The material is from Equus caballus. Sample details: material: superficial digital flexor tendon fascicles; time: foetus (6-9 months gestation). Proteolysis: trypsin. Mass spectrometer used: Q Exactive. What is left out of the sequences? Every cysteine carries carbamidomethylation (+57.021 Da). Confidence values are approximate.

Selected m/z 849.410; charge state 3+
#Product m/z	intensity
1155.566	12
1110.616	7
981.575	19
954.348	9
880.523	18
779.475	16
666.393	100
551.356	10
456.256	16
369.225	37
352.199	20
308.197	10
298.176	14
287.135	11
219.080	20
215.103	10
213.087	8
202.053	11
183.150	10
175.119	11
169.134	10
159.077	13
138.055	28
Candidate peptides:
1. AM[+15.9949]FGEEASDPVTGQETTLPLSPPR (prob. 90%)
Elemental formula: C109H172N28O40S; Calculated mass: 2545.2006 Da; Matched intensity: 79%; Backbone bonds with an ion: 10 of 23; Protein match: Collagen alpha-1(XIV) chain (COL14A1, A0A9L0RD15); Taxon: Equus caballus; Precursor neutral mass: 2545.208 Da; Termini: one end was not made by the enzyme; Order not fixed by the main ion series: A1-M2, F3-D9, P10-Q14, P19-L20
Assignments: 159.077 (int. AS), 175.119 (y1+), 213.087 (int. DP), 219.080 (b2+), 287.135 (int. TGQ), 298.176 (int. PVT), 352.199 (y3-NH3+), 369.225 (y3+), 456.256 (y4+), 666.393 (y6+), 779.475 (y7+), 880.523 (y8+), 954.348 (b9+), 981.575 (y9+), 1110.616 (y10+), 1155.566 (y22-H2O++)